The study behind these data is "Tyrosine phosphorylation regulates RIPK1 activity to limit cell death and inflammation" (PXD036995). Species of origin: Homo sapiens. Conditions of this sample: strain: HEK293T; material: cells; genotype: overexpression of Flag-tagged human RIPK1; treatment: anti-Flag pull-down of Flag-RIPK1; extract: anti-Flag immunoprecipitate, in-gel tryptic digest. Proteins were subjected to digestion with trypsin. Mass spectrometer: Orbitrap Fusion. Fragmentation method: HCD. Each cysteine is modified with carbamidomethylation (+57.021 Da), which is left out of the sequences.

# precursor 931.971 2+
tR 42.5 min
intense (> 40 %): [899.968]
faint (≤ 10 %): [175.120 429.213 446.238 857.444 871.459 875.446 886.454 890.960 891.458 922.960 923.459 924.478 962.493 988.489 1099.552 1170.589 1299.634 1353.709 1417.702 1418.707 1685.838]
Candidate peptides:
- RM[+15.9949]QSLQLDCVAVPSSR (0.60)
Interpreted peaks:
y1	175.120
y4-NH3	429.213
y4	446.238
y8-H2O	857.444
y8	875.446
precursor-CH4SO^2	899.968
precursor-H2O^2	922.960
precursor-NH3^2	923.459
b8	988.489
b12-CH4SO	1353.709
b12	1417.702
b12+i	1418.707